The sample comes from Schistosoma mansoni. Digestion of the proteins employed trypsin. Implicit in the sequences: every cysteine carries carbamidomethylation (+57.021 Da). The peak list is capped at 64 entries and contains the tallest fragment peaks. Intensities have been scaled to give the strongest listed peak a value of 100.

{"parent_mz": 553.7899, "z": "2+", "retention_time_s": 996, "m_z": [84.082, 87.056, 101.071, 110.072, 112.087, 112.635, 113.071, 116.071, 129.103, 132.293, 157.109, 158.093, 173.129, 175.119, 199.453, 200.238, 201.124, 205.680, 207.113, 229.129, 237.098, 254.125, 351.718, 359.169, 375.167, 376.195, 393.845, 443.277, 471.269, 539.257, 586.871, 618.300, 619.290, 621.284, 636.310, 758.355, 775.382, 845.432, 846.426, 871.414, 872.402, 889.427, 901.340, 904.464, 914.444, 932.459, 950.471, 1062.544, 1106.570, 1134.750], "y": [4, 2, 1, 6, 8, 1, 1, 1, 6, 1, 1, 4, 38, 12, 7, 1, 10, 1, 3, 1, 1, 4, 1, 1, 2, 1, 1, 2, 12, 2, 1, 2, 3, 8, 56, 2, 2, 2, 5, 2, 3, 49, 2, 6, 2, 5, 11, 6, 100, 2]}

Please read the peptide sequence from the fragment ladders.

Precursor at m/z 553.7899 and 2+, hence neutral mass 1105.565 Da.

The y-ion series, read from the C-terminus, with a start of 19.018 (water plus a proton):
y1 175.119: +156.101 = R
y 376.195: +201.076 = possibly N + S
y 539.257: +163.062 = Y
y 636.310: +97.053 = P
What is left from the last y ion to MH+: 470.26 = a stretch that the mass alone does not identify

b ions in order from the N-terminus, measured from a proton (1.007):
b2 201.124: +200.117 = possibly L/I + S, or T + V
b4 471.269: +270.145 = possibly N + R
b 845.432: +374.163 = a stretch that the mass alone does not identify
b 932.459: +87.027 = S
From the end of the b ladder to the whole peptide (MH+, less water): 156.10 = R

The complement of y 376.195 lies 114.05 from b 845.432: possibly N, or G + G

That gives <gap 200.117><gap 270.145>PY<gap 114.05>SR; these steps do not settle the rest.

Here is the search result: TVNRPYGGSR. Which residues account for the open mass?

200.117: TV, 200.116 by calculation
270.145: NR, 270.144 by calculation
114.05: GG, 114.043 by calculation
The peptide's calculated mass is 1105.563 Da.

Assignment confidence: 0.99
Peak identities:
precursor 1106.570
y6 636.310
y8-NH3 889.427
a2 173.129
y1 175.119
b4 471.269
b2 201.124
immonium R-NH3 112.087
a9 904.464
b9 932.459
y1-NH3 158.093
y6-NH3 619.290
y6-H2O 618.300
y5 539.257
b9-H2O 914.444
immonium N 87.056
y7-NH3 775.382
b8 845.432
internal PYGG 375.167
a4 443.277
y4 376.195
y4-NH3 359.169
y1-H2O 157.109